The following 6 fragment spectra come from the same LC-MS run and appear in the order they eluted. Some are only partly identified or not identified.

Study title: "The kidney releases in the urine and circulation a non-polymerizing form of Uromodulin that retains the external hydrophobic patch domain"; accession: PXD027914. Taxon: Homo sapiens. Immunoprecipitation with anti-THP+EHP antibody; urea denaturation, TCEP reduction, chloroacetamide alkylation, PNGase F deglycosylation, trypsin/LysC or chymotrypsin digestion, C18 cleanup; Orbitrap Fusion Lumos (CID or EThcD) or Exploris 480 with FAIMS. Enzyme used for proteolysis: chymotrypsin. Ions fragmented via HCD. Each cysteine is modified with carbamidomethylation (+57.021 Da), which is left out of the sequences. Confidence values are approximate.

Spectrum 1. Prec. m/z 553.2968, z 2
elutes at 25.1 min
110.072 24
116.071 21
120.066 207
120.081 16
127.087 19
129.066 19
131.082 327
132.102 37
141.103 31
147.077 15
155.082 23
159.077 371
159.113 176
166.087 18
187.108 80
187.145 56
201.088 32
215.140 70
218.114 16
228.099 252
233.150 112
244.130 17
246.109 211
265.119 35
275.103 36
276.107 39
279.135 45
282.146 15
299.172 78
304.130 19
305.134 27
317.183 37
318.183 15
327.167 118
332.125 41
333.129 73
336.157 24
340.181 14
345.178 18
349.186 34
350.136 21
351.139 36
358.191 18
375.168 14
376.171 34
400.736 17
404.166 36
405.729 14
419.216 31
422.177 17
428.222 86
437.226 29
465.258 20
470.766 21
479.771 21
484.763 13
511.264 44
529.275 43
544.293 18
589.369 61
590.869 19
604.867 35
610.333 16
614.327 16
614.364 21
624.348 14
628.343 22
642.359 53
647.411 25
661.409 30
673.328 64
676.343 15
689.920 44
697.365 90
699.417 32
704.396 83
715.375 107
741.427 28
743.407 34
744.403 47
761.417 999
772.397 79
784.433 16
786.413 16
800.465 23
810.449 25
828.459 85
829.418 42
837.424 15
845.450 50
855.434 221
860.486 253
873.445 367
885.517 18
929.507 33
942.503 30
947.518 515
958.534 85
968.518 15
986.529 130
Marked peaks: 120.066 -> y1, 233.150 -> y2, 589.369 -> y5, 704.396 -> y6, 761.417 -> y7, 860.486 -> y8, 947.518 -> y9, 159.077 -> b2, 246.109 -> b3, 345.178 -> b4, 673.328 -> b7, 772.397 -> b8, 873.445 -> b9, 437.226 -> b9(2+), 986.529 -> b10, 215.140 -> y2-18, 743.407 -> y7-18, 929.507 -> y9-18, 465.258 -> y9-18(2+), 228.099 -> b3-18, 327.167 -> b4-18, 855.434 -> b9-18, 428.222 -> b9-18(2+), 968.518 -> b10-18, 484.763 -> b10-18(2+), 131.082 -> a2, 218.114 -> a3, 317.183 -> a4, 744.403 -> a8, 845.450 -> a9, 958.534 -> a10, 544.293 -> p-18(2+), 159.113 -> int(SV-28), 187.108 -> int(SV), 244.130 -> int(SVG)
Match: SASVGDRVTIT, probability 0.99
Explained intensity: 72% | Neutral mass: 1104.579 Da

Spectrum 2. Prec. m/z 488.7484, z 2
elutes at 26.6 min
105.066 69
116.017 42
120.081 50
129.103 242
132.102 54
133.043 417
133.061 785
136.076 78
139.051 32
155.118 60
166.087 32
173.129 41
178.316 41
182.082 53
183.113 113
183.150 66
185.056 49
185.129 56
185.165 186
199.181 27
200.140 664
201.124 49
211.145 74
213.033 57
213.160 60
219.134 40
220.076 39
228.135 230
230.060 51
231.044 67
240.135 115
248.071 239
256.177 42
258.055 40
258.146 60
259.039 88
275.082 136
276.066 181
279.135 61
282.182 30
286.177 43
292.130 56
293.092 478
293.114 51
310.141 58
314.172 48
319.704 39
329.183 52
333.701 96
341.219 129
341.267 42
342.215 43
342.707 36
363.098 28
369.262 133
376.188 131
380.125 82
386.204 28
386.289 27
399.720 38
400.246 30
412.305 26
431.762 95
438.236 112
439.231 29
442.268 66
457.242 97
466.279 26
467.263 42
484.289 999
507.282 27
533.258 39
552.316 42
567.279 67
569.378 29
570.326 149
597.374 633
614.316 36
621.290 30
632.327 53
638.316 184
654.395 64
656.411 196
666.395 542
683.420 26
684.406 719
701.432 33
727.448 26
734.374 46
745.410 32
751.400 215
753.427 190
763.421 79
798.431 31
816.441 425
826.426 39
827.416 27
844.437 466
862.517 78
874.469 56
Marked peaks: 133.061 -> y1, 293.092 -> y2, 380.125 -> y3, 256.177 -> b2, 369.262 -> b3, 484.289 -> b4, 597.374 -> b5, 684.406 -> b6, 342.707 -> b6(2+), 844.437 -> b7, 275.082 -> y2-18, 276.066 -> y2-17, 363.098 -> y3-17, 466.279 -> b4-18, 467.263 -> b4-17, 666.395 -> b6-18, 333.701 -> b6-18(2+), 826.426 -> b7-18, 827.416 -> b7-17, 341.267 -> a3, 569.378 -> a5, 656.411 -> a6, 816.441 -> a7, 173.129 -> int(LS-28), 183.113 -> int(LS-18), 185.165 -> int(VL-28), 201.124 -> int(LS), 213.160 -> int(VL), 220.076 -> int(SC-28), 230.060 -> int(SC-18), 248.071 -> int(SC), 133.043 -> immonium C(cam)
Match: RVLDLSCN, probability 0.99
Explained intensity: 59% | Neutral mass: 975.482 Da

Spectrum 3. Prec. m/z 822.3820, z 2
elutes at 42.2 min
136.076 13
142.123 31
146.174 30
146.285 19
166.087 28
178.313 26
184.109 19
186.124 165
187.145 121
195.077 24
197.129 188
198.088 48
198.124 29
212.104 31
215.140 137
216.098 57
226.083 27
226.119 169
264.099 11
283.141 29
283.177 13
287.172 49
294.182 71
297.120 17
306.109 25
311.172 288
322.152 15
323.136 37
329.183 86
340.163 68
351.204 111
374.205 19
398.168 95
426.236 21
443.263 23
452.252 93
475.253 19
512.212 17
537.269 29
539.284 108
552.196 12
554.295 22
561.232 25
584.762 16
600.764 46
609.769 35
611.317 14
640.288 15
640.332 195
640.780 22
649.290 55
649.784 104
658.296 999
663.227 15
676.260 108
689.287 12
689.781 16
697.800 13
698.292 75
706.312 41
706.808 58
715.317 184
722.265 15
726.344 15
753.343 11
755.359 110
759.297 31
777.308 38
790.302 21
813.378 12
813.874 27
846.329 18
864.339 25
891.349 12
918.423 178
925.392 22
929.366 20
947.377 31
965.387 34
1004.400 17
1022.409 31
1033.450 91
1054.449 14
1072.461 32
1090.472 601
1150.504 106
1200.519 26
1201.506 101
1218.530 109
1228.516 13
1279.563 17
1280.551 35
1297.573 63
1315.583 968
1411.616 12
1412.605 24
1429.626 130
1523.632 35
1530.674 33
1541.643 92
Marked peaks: 166.087 -> y1, 294.182 -> y2, 351.204 -> y3, 452.252 -> y4, 539.284 -> y5, 640.332 -> y6, 755.359 -> y7, 918.423 -> y8, 1033.450 -> y9, 1090.472 -> y10, 1218.530 -> y11, 609.769 -> y11(2+), 1315.583 -> y12, 658.296 -> y12(2+), 1429.626 -> y13, 715.317 -> y13(2+), 1530.674 -> y14, 215.140 -> b2, 329.183 -> b3, 426.236 -> b4, 554.295 -> b5, 611.317 -> b6, 726.344 -> b7, 1072.461 -> y10-18, 1200.519 -> y11-18, 1201.506 -> y11-17, 600.764 -> y11-18(2+), 1297.573 -> y12-18, 649.290 -> y12-18(2+), 649.784 -> y12-17(2+), 1411.616 -> y13-18, 1412.605 -> y13-17, 706.312 -> y13-18(2+), 706.808 -> y13-17(2+), 197.129 -> b2-18, 311.172 -> b3-18, 537.269 -> b5-17, 187.145 -> a2, 813.378 -> p-18(2+), 813.874 -> p-17(2+), 184.109 -> int(NP-28), 186.124 -> int(GK), 198.088 -> int(TN-18), 198.124 -> int(PQ-28), 212.104 -> int(NP), 216.098 -> int(TN), 226.119 -> int(PQ), 283.141 -> int(PQG), 287.172 -> int(TGK), 340.163 -> int(NPQ), 374.205 -> int(STGK), 398.168 -> int(PQGD), 561.232 -> int(PQGDY), 676.260 -> int(PQGDYD), 136.076 -> immonium Y
Match: LTNPQGDYDTSTGKF, probability 0.99
Explained intensity: 85% | Neutral mass: 1642.749 Da

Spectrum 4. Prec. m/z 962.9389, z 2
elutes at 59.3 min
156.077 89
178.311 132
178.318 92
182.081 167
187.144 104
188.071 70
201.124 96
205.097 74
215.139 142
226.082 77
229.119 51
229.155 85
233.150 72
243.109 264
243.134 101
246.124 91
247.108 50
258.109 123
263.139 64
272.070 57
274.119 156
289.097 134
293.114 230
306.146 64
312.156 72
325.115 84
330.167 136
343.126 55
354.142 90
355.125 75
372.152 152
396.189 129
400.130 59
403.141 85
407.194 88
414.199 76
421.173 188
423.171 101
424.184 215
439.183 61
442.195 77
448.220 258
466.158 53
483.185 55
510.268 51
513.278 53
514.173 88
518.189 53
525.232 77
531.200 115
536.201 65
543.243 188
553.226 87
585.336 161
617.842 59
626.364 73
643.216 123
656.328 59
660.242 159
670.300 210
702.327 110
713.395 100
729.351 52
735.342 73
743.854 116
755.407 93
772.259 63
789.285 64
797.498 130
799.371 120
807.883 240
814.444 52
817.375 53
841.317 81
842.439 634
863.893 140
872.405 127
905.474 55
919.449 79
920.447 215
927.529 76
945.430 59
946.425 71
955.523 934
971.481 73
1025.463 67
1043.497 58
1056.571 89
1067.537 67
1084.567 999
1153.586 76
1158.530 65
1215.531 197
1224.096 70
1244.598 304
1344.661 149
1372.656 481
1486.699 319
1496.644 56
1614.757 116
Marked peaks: 182.081 -> y1, 439.183 -> y3, 553.226 -> y4, 841.317 -> y6, 1496.644 -> y11, 215.139 -> b2, 330.167 -> b3, 585.336 -> b5, 713.395 -> b6, 842.439 -> b7, 955.523 -> b8, 1084.567 -> b9, 1244.598 -> b10, 1372.656 -> b11, 1486.699 -> b12, 743.854 -> b12(2+), 1614.757 -> b13, 807.883 -> b13(2+), 872.405 -> b14(2+), 293.114 -> y2-18, 421.173 -> y3-18, 536.201 -> y4-17, 312.156 -> b3-18, 1067.537 -> b9-17, 735.342 -> b12-17(2+), 799.371 -> b13-17(2+), 863.893 -> b14-17(2+), 187.144 -> a2, 814.444 -> a7, 927.529 -> a8, 1056.571 -> a9, 1344.661 -> a11, 243.109 -> int(QN), 243.134 -> int(EI), 258.109 -> int(QE), 289.097 -> int(CQ), 354.142 -> int(NQE-18), 372.152 -> int(NQE), 403.141 -> int(CQN), 513.278 -> int(VRQE), 531.200 -> int(CQNQ)
Match: ITDVRQEIECQNQEY, probability 0.99
Explained intensity: 59% | Neutral mass: 1923.863 Da

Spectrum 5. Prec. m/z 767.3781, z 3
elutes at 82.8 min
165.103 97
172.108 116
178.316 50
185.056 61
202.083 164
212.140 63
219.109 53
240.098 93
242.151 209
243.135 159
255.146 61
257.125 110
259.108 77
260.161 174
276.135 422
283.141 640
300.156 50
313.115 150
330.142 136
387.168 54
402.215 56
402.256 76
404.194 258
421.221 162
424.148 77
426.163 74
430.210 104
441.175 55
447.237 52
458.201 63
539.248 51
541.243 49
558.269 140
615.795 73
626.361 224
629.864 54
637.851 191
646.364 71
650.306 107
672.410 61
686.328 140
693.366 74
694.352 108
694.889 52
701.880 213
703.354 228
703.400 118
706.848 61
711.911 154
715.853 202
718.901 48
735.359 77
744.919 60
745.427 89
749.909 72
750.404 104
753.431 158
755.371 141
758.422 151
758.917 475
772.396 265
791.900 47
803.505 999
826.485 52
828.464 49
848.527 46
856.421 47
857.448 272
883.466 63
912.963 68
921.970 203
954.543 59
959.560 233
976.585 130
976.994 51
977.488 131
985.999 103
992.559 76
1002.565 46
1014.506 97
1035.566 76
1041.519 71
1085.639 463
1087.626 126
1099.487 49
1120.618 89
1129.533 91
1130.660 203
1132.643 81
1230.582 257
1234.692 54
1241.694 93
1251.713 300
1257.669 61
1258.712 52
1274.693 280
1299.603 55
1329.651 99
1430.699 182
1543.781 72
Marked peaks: 755.371 -> y7, 883.466 -> y8, 1014.506 -> y9, 1129.533 -> y10, 1230.582 -> y11, 615.795 -> y11(2+), 1329.651 -> y12, 1430.699 -> y13, 715.853 -> y13(2+), 1543.781 -> y14, 772.396 -> y14(2+), 857.448 -> y16(2+), 921.970 -> y17(2+), 985.999 -> y18(2+), 202.083 -> b2, 330.142 -> b3, 458.201 -> b4, 706.848 -> y13-18(2+), 912.963 -> y17-18(2+), 976.994 -> y18-18(2+), 977.488 -> y18-17(2+), 1041.519 -> y19-17(2+), 185.056 -> b2-17, 313.115 -> b3-17, 441.175 -> b4-17, 300.156 -> int(EGI)
Match: SNQQEGIITVTDMKGNN(deam)SHIL, probability 0.50 or SNQQEGIITVTDMKGN(deam)NSHIL, probability 0.45
These differ only in where the modification sits.
Neutral mass: 2299.112 Da

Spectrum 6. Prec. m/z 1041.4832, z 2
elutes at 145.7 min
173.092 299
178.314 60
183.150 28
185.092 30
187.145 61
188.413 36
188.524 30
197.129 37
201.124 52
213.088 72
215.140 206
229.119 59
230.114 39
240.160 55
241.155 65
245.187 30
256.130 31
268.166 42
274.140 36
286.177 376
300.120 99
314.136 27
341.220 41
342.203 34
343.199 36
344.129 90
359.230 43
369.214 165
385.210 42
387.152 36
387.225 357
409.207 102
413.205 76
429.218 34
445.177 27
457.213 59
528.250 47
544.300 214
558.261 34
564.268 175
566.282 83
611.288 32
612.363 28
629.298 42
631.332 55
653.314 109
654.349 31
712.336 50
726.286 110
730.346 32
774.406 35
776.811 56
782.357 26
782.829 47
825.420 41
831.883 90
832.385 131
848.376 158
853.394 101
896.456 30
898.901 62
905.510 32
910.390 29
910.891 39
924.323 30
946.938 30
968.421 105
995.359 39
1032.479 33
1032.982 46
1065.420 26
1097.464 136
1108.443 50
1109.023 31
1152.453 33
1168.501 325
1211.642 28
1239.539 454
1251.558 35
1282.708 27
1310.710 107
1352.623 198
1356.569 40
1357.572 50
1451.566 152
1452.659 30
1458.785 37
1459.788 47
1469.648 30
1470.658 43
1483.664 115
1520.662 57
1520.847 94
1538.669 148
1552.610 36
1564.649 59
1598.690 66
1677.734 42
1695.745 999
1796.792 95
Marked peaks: 245.187 -> y2, 544.300 -> y5, 631.332 -> y6, 782.357 -> y7, 853.394 -> y8, 968.421 -> y9, 1097.464 -> y10, 1168.501 -> y11, 1239.539 -> y12, 1352.623 -> y13, 1483.664 -> y14, 1598.690 -> y15, 1695.745 -> y16, 1796.792 -> y17, 173.092 -> b2, 286.177 -> b3, 387.225 -> b4, 730.346 -> b7, 1538.669 -> b15, 342.203 -> y3-18, 1677.734 -> y16-18, 268.166 -> b3-18, 369.214 -> b4-18, 712.336 -> b7-18, 825.420 -> b8-18, 896.456 -> b9-18, 1520.662 -> b15-18, 359.230 -> a4, 1032.479 -> p-18(2+), 185.092 -> int(SP), 187.145 -> int(LT-28), 197.129 -> int(LT-18), 201.124 -> int(DL-28), 213.088 -> int(PD), 215.140 -> int(LT), 229.119 -> int(DL), 300.120 -> int(PSD), 314.136 -> int(TPD), 344.129 -> int(PDM), 385.210 -> int(LAAE), 387.152 -> int(AAED), 413.205 -> int(PSDL), 445.177 -> int(TPDM), 457.213 -> int(PDML), 528.250 -> int(PDMLA), 1032.982 -> p-18(2+) isotope
Match: TALTPDMLAAEDAESPSDLL with a sodium ion in place of a proton (+21.982 Da); the site is not settled, probability 0.90
Neutral mass: 2080.952 Da